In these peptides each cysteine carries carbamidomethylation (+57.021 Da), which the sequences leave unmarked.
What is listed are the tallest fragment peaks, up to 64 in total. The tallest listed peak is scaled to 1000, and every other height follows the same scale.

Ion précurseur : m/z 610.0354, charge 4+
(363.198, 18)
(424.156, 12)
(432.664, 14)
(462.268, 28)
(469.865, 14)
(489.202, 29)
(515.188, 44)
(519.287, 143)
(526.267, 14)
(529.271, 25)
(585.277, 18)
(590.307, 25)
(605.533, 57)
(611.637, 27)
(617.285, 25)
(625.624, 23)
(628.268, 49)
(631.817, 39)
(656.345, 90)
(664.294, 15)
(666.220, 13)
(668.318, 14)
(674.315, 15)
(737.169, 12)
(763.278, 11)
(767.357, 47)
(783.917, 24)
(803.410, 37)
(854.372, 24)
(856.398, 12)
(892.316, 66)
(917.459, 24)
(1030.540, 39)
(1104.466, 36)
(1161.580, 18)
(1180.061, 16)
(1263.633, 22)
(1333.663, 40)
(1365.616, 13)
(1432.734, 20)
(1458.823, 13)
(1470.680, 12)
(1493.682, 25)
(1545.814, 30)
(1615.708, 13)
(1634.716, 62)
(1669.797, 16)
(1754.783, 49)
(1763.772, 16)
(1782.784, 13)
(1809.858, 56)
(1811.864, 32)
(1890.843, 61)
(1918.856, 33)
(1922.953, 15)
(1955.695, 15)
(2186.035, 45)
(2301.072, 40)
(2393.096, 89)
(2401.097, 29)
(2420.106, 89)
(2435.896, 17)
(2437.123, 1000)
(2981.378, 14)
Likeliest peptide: HDFDLPELVATMLNFHGVSTR with a calcium ion in place of two protons (+37.947 Da) (unlocalised) [0.90]
Source protein: L-threonine 3-dehydrogenase, mitochondrial (Tdh, Q8K3F7)
Position in protein: 348-368
Neutral mass: 2436.112 Da
Peaks accounted for: 363.198 -> y3 | 462.268 -> y4 | 515.188 -> b4 | 519.287 -> y5 | 605.533 -> parent-18(4+) | 628.268 -> b5 | 631.817 -> y11(2+) | 656.345 -> y6 | 767.357 -> y20(3+) | 803.410 -> y7 | 892.316 -> b7 | 917.459 -> y8 | 1030.540 -> y9 | 1104.466 -> b9 | 1161.580 -> y10 | 1333.663 -> y12 | 1432.734 -> y13 | 1545.814 -> y14 | 1634.716 -> b14 | 1763.772 -> b15-18 | 1809.858 -> y16 | 1890.843 -> a16 | 1918.856 -> b16 | 1922.953 -> y17 | 2437.123 -> parent

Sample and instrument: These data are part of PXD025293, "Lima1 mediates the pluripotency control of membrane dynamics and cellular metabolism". The origin of the sample is Mus musculus. Recorded for this sample: treatment: proximity-dependent biotinylation of Lima1 interactors; extract: anti-biotin antibody enrichment of biotinylated peptides. Proteins were digested with trypsin. The data come from timsTOF Pro. Where isotope peaks gave a fragment's charge, it was converted to its singly charged m/z.